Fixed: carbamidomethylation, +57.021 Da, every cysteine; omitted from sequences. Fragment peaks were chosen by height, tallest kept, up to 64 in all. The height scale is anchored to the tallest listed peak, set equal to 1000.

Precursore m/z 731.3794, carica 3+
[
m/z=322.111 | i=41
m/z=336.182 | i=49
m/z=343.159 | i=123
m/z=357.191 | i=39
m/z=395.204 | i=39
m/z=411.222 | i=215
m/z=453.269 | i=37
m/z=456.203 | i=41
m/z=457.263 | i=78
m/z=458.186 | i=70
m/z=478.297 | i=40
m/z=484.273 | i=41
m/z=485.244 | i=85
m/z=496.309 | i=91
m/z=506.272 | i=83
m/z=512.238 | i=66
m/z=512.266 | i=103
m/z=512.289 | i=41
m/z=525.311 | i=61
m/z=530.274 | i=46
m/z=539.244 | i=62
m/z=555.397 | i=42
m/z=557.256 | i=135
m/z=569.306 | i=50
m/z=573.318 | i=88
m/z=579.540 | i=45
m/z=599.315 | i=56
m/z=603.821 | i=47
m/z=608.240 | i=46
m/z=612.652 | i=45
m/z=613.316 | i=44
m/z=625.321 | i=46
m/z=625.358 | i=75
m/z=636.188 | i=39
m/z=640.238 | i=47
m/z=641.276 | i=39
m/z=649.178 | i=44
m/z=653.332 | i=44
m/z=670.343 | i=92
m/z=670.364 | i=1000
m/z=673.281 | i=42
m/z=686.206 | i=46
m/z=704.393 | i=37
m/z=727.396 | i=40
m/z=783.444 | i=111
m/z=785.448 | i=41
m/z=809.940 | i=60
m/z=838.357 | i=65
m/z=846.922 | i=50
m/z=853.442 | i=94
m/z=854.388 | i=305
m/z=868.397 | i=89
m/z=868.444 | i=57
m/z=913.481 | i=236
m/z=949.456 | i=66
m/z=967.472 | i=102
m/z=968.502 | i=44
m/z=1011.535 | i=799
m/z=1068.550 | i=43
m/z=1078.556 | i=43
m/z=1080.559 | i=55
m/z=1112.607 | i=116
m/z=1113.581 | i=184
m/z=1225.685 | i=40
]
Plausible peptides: {"NVEDVPAEIITPMIPAQGAAR": 0.99}
Theoretical neutral mass: 2191.1307 Da | Precursor mass error: -6.5 ppm | Explained intensity: 60% | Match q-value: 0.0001
Peak labels:
b(3) 343.16
y(4)-NH3 357.19
int. PAEI 411.22
int. EIIT 457.26
b(4) 458.19
y(5)-NH3 485.24
y(10) 2+ 506.27
b(5)-H2O 539.24
b(5) 557.26
y(6) 573.32
int. PAEIIT 625.36
y(7)-NH3 653.33
y(7) 670.36
y(8) 783.44
y(16)-NH3 2+ 809.94
b(8) 854.39
b(9)-H2O 949.46
b(9) 967.47
y(10) 1011.54
b(10) 1080.56
y(11) 1112.61
y(12) 1225.69

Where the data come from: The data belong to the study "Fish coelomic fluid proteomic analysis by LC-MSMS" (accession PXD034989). Digestion was done with trypsin. Spectra were acquired on timsTOF Pro.